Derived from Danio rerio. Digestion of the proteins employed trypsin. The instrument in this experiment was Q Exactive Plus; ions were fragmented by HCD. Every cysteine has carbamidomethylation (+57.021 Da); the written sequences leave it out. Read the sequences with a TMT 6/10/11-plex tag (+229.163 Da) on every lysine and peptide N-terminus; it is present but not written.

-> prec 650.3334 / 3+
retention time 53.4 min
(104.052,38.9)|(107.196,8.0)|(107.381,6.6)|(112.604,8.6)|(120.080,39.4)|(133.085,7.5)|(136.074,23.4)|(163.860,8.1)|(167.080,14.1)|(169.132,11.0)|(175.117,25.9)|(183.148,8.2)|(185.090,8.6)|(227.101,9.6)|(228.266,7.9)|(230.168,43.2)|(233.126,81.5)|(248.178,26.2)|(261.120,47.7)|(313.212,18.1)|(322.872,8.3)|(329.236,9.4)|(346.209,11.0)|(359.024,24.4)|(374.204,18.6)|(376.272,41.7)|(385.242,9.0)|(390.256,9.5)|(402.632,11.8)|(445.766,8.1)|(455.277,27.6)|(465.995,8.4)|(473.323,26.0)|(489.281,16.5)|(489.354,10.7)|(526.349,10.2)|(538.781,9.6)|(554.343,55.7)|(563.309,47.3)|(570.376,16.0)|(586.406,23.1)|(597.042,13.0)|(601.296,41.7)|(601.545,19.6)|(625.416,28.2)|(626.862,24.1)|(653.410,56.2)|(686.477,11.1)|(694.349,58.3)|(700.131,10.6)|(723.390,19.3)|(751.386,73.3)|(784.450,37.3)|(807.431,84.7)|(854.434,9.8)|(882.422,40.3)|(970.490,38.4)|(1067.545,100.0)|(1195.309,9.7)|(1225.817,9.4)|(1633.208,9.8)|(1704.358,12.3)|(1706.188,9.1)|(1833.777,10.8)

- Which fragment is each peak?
  y9	1067.55
y7	807.43
internal PY-CO	233.13
b5	751.39
y6	694.35
b5-H3PO4	653.41
b4-H3PO4	554.34
internal PY	261.12
y5	563.31
tag ion	230.17
b6	882.42
imm M	104.05
y8	970.49
b6-H3PO4	784.45
b3-H3PO4	455.28
y1	175.12
imm Y	136.07
a5	723.39
internal PYI	374.20
a6	854.43
b1	329.24

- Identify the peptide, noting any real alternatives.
  #1 VGS[+79.9663]VVMPYIMSSTLR - 0.99

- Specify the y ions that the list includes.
  y1, y5, y6, y7, y8 and y9.

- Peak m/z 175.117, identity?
  The signal at m/z 175.117 is annotated y1: the last residue (R), charge 1+.

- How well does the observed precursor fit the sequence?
  The calculated m/z equals 650.3328; accordingly, the error equals +0.9 ppm.